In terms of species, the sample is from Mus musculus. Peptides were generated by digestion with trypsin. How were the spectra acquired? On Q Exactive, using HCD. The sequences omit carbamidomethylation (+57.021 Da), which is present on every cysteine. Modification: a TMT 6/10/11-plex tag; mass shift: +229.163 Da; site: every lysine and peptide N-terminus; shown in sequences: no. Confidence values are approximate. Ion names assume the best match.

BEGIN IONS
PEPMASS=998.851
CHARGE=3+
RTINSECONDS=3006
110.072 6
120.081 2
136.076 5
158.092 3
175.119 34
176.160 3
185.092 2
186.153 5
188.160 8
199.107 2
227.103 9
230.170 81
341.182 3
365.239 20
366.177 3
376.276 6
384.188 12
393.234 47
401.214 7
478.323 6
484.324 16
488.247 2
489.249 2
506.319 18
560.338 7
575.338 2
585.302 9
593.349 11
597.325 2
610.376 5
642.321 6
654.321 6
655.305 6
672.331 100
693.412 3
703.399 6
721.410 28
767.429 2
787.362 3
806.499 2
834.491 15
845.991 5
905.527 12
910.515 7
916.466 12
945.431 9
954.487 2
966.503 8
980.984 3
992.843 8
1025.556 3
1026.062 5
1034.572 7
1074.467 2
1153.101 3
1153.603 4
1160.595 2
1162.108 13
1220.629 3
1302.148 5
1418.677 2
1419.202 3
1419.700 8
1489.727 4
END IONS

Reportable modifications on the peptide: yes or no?
No modifications to list.

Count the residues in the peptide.
23 residues in total.

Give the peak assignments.
Imm-Y 136.076
y1-NH3 158.092
y1 175.119
int(SP) 185.092
int(PE-CO) 199.107
int(PE) 227.103
intact tag 230.170
a1 365.239
y3-NH3 384.188
b1 393.234
y3 401.214
a2 478.323
y4 488.247
b2 506.319
b3-H2O 575.338
y5 585.302
b3 593.349
y6-H2O 654.321
y6-NH3 655.305
y6 672.331
a4 693.412
b4-H2O 703.399
b4 721.410
y7 787.362
a5 806.499
b5 834.491
b11^2+ 845.991
b6 905.527
b12^2+ 910.515
y15^2+ 916.466
y9 945.431
y16^2+ 980.984
p-H2O^3+ 992.843
b14^2+ 1025.556
b14^2+ M+1 1026.062
b7 1034.572
y10 1074.467
b17-H2O^2+ 1153.101
b17-NH3^2+ 1153.603
b17^2+ 1162.108
b9 1220.629

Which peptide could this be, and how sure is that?
YLSQLAEEGLKETEGTDSPSPER, probability 99%

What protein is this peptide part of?
RNA-binding protein 20 (Rbm20, Q3UQS8), residues 1165 to 1187.